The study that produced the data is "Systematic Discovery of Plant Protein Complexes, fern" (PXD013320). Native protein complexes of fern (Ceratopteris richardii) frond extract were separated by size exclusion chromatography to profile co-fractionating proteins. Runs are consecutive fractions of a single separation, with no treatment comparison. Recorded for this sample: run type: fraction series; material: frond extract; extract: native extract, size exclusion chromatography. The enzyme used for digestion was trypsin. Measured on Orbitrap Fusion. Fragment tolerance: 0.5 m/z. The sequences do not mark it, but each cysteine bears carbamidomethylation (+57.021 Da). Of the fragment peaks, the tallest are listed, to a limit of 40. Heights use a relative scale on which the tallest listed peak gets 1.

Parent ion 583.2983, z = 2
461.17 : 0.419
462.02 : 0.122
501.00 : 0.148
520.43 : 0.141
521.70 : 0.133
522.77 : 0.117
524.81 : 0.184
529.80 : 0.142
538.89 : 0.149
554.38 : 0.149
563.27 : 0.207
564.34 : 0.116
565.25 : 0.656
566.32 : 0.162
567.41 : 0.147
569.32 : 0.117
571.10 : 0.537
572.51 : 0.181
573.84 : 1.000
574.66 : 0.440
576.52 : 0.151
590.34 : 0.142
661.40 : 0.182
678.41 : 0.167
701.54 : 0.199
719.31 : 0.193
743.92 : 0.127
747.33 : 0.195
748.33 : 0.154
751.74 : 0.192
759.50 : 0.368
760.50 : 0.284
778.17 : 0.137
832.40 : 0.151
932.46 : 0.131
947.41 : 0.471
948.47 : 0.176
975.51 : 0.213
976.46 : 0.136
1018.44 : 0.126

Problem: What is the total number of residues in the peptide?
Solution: Its length is 10 residues.

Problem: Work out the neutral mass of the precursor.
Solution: 1164.582 Da, where the mass equals 2 times (m/z − 1.00728).

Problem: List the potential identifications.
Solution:
1) FADLEGWLSK [99%]

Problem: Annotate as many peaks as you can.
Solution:
mz,ion
573.84,precursor-18^2
590.34,y5
719.31,y6
832.40,y7
932.46,b8
947.41,y8
948.47,y8 iso1
1018.44,y9

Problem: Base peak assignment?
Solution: Ion precursor-18^2 is the peak at m/z 573.84: the whole peptide after loss of water.

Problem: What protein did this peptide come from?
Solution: Lipoxygenase (KP509_04G079400, A0A8T2UUG6), residues 76 to 85.